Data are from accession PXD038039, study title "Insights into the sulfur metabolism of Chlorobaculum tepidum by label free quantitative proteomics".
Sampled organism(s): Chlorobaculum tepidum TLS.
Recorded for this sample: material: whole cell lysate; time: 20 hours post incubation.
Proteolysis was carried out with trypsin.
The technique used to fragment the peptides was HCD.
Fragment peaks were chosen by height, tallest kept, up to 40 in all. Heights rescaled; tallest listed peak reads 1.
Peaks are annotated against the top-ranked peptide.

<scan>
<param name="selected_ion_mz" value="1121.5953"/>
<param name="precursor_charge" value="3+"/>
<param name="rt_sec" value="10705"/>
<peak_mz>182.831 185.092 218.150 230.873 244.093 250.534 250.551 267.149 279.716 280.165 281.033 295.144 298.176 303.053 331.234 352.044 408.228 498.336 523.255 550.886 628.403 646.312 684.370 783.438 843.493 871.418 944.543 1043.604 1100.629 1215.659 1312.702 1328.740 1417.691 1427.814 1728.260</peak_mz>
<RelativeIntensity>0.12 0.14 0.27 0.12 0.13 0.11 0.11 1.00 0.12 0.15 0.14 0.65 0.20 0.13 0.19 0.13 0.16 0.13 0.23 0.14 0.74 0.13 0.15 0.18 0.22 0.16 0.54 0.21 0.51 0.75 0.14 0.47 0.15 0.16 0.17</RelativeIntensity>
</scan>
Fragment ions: 218.150 is y2+ +AK | 331.234 is y3+ +I | 628.403 is y6+ +PSL | 843.493 is y8+ +TN | 944.543 is y9+ +T | 1043.604 is y10+ +V | 1100.629 is y11+ +G | 1215.659 is y12+ +D | 1328.740 is y13+ +L | 1427.814 is y14+ +V | 295.144 is b2+ +FF | 408.228 is b3+ +I | 523.255 is b4+ +D | 267.149 is a2+ | 185.092 is int. PS | 244.093 is int. NE | 280.165 is int. PSL-H2O | 298.176 is int. PSL
ID: FFIDTASLDEIKAANELGVLDGVTTNPSLIAK [0.90]
Formula: C151H244N36O50; Explained intensity: 74%; Bonds covered: 13 of 31; Source protein: Probable transaldolase (tal, Q8KGF8); Protein positions: 3-34; Species: Chlorobaculum tepidum; Precursor neutral mass: 3361.764 Da